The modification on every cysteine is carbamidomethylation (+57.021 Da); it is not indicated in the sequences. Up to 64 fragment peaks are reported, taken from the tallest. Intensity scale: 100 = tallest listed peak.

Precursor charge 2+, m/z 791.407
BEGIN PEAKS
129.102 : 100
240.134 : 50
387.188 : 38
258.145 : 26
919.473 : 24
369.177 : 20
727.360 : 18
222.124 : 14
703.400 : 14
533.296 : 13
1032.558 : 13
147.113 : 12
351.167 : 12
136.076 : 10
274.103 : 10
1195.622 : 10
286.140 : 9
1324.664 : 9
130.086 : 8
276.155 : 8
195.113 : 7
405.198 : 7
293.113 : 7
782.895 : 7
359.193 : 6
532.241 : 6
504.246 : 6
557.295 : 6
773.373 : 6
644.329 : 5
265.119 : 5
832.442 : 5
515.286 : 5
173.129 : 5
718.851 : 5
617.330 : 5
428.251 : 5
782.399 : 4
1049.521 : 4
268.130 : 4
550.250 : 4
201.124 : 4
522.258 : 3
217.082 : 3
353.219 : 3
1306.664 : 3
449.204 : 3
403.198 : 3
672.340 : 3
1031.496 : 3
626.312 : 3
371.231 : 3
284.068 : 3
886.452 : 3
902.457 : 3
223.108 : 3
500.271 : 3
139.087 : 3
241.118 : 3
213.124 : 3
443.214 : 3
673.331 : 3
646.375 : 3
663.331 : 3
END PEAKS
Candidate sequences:
1) EKEYLSEGLKEEK (confidence 0.99)
Modifications: none
Molecular formula: C69H112N16O26
Explained intensity: 78%
Bond coverage: 11 of 12
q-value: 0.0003
Protein: Trigger factor (tig, Q73M39)
Location: 414-426
Organism: Treponema denticola
Observed mass: 1580.799 Da
Residues the ladder does not order: E1-K2
Fragment matches:
mz,ion
129.102,y(1)-H2O
130.086,y(1)-NH3
136.076,Y immonium
147.113,y(1)
173.129,int LS-CO
201.124,int LS
217.082,int SE
240.134,b(2)-H2O
241.118,b(2)-NH3
258.145,b(2)
265.119,int EY-CO
274.103,int SEG
276.155,y(2)
293.113,int EY
353.219,int LKE-H2O
359.193,a(3)
369.177,b(3)-H2O
371.231,int LKE
387.188,b(3)
405.198,y(3)
428.251,int EGLK
500.271,int LKEE
515.286,y(4)-H2O
522.258,a(4)
532.241,b(4)-H2O
533.296,y(4)
550.250,b(4)
646.375,y(5)
663.331,b(5)
703.400,y(6)
782.399,prec-H2O^2+
782.895,prec-NH3^2+
832.442,y(7)
919.473,y(8)
1031.496,b(9)-H2O
1032.558,y(9)
1049.521,b(9)
1195.622,y(10)
1306.664,b(11)
1324.664,y(11)

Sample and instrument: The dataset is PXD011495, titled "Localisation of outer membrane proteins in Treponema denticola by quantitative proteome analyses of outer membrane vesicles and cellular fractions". The sample comes from Treponema denticola ATCC 35405. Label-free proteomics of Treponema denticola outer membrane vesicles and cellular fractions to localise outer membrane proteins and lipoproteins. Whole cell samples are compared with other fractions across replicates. Sample conditions: strain: ATCC 35405. enzyme=trypsin. Spectra were acquired by HCD fragmentation; the instrument was Q Exactive.